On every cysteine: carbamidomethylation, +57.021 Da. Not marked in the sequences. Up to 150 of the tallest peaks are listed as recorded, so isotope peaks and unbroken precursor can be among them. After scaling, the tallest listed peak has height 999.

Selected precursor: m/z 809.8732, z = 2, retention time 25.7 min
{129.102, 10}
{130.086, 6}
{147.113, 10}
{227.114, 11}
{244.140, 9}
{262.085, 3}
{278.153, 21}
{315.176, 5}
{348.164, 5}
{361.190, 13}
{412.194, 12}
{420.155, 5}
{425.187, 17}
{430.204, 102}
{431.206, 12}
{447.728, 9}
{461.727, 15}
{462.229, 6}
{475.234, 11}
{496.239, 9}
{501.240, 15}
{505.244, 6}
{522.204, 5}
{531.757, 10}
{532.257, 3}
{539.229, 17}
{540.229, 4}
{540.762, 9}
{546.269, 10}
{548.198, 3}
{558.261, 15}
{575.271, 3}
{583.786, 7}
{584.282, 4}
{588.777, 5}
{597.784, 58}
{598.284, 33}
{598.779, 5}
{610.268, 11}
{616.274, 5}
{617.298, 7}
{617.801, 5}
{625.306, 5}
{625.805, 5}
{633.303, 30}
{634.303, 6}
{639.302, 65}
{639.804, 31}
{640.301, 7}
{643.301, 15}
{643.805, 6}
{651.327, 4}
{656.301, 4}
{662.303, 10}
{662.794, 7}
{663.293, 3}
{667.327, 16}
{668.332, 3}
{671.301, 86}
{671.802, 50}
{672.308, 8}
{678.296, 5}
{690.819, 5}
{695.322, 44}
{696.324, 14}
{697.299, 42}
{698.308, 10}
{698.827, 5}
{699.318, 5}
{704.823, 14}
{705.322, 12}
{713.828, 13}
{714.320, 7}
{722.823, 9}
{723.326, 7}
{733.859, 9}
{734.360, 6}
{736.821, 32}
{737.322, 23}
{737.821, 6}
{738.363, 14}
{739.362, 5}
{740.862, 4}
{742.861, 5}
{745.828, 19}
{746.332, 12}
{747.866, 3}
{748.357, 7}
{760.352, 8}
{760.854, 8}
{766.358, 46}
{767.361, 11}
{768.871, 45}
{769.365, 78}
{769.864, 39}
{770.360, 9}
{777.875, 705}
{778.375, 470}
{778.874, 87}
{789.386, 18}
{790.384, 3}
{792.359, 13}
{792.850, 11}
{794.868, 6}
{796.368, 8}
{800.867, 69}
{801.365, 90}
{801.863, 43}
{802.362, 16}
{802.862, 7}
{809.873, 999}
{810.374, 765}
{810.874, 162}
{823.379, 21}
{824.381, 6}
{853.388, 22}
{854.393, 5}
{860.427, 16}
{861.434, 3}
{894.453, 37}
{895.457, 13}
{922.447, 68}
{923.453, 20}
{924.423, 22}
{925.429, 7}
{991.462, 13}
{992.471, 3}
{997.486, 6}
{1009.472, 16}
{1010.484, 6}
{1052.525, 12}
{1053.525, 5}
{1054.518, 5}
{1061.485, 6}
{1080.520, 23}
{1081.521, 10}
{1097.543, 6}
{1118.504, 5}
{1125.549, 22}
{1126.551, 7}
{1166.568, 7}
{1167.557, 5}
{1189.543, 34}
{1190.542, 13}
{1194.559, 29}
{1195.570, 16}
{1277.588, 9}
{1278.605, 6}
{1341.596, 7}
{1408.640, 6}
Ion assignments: y1 (147.11); y2 (278.15); y3 (425.19); y4 (539.23); y5 (610.27); y6 (697.30); y7 (796.37); y8 (853.39); y9 (924.42); y10 (1061.49); y11 (1118.50); y12 (1189.54); b2 (244.14); b3 (315.18); b4 (430.20); b5 (501.24); b6 (558.26); b7 (695.32); b8 (766.36); b9 (823.38); b9++ (412.19); b10 (922.45); b10++ (461.73); b11 (1009.47); b11++ (505.24); b12 (1080.52); b12++ (540.76); b13 (1194.56); b13++ (597.78); b14 (1341.60); b14++ (671.30); b15++ (736.82); y1-H2O (129.10); y1-NH3 (130.09); y3-CH4SO (361.19); y4-CH4SO (475.23); y4-NH3 (522.20); y5-CH4SO (546.27); y6-CH4SO (633.30); y8-CH4SO (789.39); y9-CH4SO (860.43); y10-CH4SO (997.49); y12-CH4SO (1125.55); b2-NH3 (227.11); b7-NH3 (678.30); b11-H2O (991.46); b11-H2O++ (496.24); b12-H2O++ (531.76); b13-H2O++ (588.78); b14-CH4SO (1277.59); b15-CH4SO (1408.64); a7 (667.33); a8 (738.36); a10 (894.45); a12 (1052.53); a13 (1166.57); p-CH4SO++ (777.88); p-H2O++ (800.87); p-NH3++ (801.37); p++ (809.87); int NM[Oxidation] (262.09); int SANM[Oxidation] (420.16); b4 13C (431.21); b10++ 13C (462.23); b12-H2O++ 13C (532.26); y4 13C (540.23); b13++ 13C (598.28); y6-CH4SO 13C (634.30); a7 13C (668.33); b14++ 13C (671.80); b14++ 13C2 (672.31); b7 13C (696.32); y6 13C (698.31); b15++ 13C (737.32); b15++ 13C2 (737.82); a8 13C (739.36); b8 13C (767.36); p-CH4SO++ 13C (778.38); p-CH4SO++ 13C2 (778.87); y8-CH4SO 13C (790.38); p-NH3++ 13C (801.86); p-NH3++ 13C2 (802.36); p-NH3++ 13C3 (802.86); p++ 13C (810.37); p++ 13C2 (810.87); b9 13C (824.38); y8 13C (854.39); y9-CH4SO 13C (861.43); a10 13C (895.46); b10 13C (923.45); y9 13C (925.43); b11-H2O 13C (992.47); b11 13C (1010.48); a12 13C (1053.53); b12 13C (1081.52); y12-CH4SO 13C (1126.55); y12 13C (1190.54); b13 13C (1195.57)
First choice: SRADAGHAGVSANM[Oxidation]MK
How sure: near certain, 99%
Runners-up: n/a
Modified residues: oxidation on M14
Cleavages seen: 14 of 15
From protein: Spindlin-1 (SPIN1, Q9Y657)
Observed mass: 1617.732 Da
Order not fixed by the main ion series: S1-R2

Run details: organism=Homo sapiens. Cleavage enzyme: trypsin. Fragmented using HCD.